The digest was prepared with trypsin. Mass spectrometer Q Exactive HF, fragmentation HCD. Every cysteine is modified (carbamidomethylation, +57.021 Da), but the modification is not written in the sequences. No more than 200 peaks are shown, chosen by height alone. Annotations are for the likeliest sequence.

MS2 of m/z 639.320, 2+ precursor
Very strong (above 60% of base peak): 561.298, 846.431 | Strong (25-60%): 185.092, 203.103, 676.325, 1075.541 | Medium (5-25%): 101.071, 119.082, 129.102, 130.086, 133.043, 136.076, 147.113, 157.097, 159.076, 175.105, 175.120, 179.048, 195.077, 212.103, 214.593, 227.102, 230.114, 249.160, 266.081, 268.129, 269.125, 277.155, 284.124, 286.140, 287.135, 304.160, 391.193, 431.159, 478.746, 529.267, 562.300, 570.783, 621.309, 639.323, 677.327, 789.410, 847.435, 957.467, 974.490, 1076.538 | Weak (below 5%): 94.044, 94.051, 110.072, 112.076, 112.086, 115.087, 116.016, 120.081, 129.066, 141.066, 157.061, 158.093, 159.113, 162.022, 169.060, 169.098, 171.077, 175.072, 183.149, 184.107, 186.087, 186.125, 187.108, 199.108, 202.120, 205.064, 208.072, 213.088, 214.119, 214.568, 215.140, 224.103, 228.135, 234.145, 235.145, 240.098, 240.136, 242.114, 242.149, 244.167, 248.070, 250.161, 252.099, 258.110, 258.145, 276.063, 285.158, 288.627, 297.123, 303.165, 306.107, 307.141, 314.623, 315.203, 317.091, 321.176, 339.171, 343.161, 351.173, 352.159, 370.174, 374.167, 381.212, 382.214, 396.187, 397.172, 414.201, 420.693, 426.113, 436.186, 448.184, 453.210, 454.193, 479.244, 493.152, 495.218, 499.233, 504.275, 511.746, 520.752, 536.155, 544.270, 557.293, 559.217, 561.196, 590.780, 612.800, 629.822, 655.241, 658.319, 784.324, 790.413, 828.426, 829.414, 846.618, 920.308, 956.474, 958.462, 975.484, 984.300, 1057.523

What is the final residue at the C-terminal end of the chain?
Arginine, R.

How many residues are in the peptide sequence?
12 residues long.

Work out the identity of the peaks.
ion	m/z
y1 +R	175.120
y2 +E	304.160
y3 +S	391.193
y4 +L	504.275
y5 +G	561.298
y6 +D	676.325
y7 +L	789.410
y8 +G	846.431
y10 +TQ	1075.541
b2 +TT	203.103
y1-NH3	158.093
y2-NH3	287.135
y3-NH3	374.167
y5-NH3	544.270
y6-H2O	658.319
y8-H2O	828.426
y8-NH3	829.414
y9-H2O(2+)	478.746
y10-H2O	1057.523
y10-H2O(2+)	529.267
b2-H2O	185.092
b3-H2O	286.140
b4-H2O	414.201
b10-H2O	956.474
a2	175.105
parent(2+)	639.323
int QG	186.087
int TQ-CO	202.120
int TQ-H2O	212.103
int TQ	230.114
int GLS-H2O	240.136
int GLS	258.145
int GLDG	343.161
immonium Q	101.071
immonium R-NH3	112.086
y9-H2O(2+) iso1	479.244
y5 iso1	562.300
y6 iso1	677.327
y7 iso1	790.413
y8 iso1	847.435
y10 iso1	1076.538

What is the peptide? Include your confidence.
TTTQGLDGLSER 99%